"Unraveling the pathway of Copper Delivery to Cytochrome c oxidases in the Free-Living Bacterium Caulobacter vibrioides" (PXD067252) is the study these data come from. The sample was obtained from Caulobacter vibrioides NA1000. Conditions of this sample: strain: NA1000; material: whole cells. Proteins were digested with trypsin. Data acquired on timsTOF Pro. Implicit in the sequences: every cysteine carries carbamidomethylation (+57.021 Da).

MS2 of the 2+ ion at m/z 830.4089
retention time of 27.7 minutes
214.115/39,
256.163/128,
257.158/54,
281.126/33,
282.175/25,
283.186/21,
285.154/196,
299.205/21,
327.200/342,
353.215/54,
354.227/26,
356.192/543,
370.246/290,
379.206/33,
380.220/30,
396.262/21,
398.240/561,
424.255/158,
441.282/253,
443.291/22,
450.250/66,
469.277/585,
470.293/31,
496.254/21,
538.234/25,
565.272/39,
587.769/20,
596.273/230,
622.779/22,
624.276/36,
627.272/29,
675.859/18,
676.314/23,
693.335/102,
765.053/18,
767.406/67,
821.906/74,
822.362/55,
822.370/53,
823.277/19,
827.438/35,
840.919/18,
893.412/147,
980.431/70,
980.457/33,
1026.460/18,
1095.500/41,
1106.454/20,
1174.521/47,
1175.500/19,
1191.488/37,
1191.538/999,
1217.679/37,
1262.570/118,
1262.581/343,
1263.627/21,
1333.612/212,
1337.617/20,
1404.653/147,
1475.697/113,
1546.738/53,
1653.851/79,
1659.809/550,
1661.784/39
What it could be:
* IAAAAAPNSAEQDAFGR | confident, 99%
PTMs: none | Elemental formula: C70H110N22O25 | Mass error: +1.2 ppm | Matched intensity: 76% | Bonds covered: 13 of 16 | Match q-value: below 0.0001 | Source protein: Beta-glucosidase (CCNA_02220, A0A0H3C9V1) | Species: Caulobacter vibrioides | Stretches of unproven order: P7-N8, F15-R17
Ions assigned:
214.115/39 [?],
256.163/128 [b3],
257.158/54 [?],
281.126/33 [?],
282.175/25 [?],
283.186/21 [?],
285.154/196 [internal AAAA],
299.205/21 [?],
327.200/342 [b4],
353.215/54 [?],
354.227/26 [?],
356.192/543 [?],
370.246/290 [a5],
379.206/33 [y3],
380.220/30 [?],
396.262/21 [?],
398.240/561 [b5],
424.255/158 [?],
441.282/253 [a6],
443.291/22 [?],
450.250/66 [y4],
469.277/585 [b6],
470.293/31 [?],
496.254/21 [?],
538.234/25 [?],
565.272/39 [y5],
587.769/20 [y11-NH3++],
596.273/230 [y11++],
622.779/22 [y12-H2O++],
624.276/36 [?],
627.272/29 [internal PNSAEQ],
675.859/18 [?],
676.314/23 [y6-NH3],
693.335/102 [y6],
765.053/18 [?],
767.406/67 [b9],
821.906/74 [p-NH3++],
822.362/55 [?],
822.370/53 [y7],
823.277/19 [?],
827.438/35 [?],
840.919/18 [?],
893.412/147 [y8],
980.431/70 [y9],
980.457/33 [?],
1026.460/18 [?],
1095.500/41 [?],
1106.454/20 [?],
1174.521/47 [y11-NH3],
1175.500/19 [?],
1191.488/37 [?],
1191.538/999 [y11],
1217.679/37 [?],
1262.570/118 [?],
1262.581/343 [y12],
1263.627/21 [?],
1333.612/212 [y13],
1337.617/20 [?],
1404.653/147 [y14],
1475.697/113 [y15],
1546.738/53 [y16],
1653.851/79 [?],
1659.809/550 [p],
1661.784/39 [?]